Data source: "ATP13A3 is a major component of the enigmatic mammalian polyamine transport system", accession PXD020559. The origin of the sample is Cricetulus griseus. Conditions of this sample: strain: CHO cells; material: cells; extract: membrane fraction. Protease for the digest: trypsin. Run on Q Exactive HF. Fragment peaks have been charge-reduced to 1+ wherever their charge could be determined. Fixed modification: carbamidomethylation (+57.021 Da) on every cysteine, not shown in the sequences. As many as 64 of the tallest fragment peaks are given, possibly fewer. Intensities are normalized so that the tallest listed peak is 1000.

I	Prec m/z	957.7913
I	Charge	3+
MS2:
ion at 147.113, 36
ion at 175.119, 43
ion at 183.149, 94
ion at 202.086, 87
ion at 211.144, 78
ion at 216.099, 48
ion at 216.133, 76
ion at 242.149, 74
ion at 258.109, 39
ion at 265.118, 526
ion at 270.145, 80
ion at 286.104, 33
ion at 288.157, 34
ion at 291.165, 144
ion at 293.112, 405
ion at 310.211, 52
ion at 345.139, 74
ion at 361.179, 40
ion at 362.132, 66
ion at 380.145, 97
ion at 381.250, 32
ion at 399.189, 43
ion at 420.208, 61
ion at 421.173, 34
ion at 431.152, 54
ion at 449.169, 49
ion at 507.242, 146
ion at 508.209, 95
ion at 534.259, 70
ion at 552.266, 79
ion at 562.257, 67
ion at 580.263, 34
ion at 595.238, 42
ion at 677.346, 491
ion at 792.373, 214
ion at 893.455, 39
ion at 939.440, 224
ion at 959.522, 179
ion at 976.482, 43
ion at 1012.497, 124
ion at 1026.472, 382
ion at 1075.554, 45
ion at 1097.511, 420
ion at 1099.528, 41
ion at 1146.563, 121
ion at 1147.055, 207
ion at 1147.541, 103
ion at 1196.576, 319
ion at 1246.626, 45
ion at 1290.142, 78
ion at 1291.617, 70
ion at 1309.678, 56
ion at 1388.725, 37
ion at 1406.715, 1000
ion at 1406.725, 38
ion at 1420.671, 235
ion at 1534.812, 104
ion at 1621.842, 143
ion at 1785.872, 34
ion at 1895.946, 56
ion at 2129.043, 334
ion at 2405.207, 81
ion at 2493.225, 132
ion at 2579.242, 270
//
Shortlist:
1) YESSLYSQEYSKPIVASFN(+0.98)GLSEGSK (0.99)
Modified residues: deamidation on N19 | Elemental formula: C128H191N29O46 | Calculated mass: 2870.3498 Da | Precursor mass error: +0.8 ppm | Cleavages seen: 19 of 25 | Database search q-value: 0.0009 | Residues the ladder does not order: Y1-E2, S7-Y10, G20-L21, G24-S25
Peak labels: {"y1": 147.113, "PI-CO internal": 183.149, "PI internal": 211.144, "SQ internal": 216.099, "y2-H2O": 216.133, "QE internal": 258.109, "a2": 265.118, "SSL-H2O internal": 270.145, "SSL internal": 288.157, "y3": 291.165, "b2": 293.112, "PIV internal": 310.211, "SQE internal": 345.139, "b3-H2O": 362.132, "b3": 380.145, "PIVA internal": 381.250, "y4": 420.208, "QEY internal": 421.173, "b4-H2O": 449.169, "y5": 507.242, "a5": 552.266, "b5-H2O": 562.257, "b5": 580.263, "y7": 677.346, "y8": 792.373, "y9": 939.440, "y19-H2O^2+": 1012.497, "y10": 1026.472, "y11": 1097.511, "y21^2+": 1146.563, "y21^2+ 13C": 1147.055, "y12": 1196.576, "y23^2+": 1246.626, "y24^2+": 1290.142, "y13": 1309.678, "y14-H2O": 1388.725, "y14": 1406.715, "y15": 1534.812, "y16": 1621.842, "y18-H2O": 1895.946, "y20": 2129.043, "y22": 2405.207, "y24": 2579.242}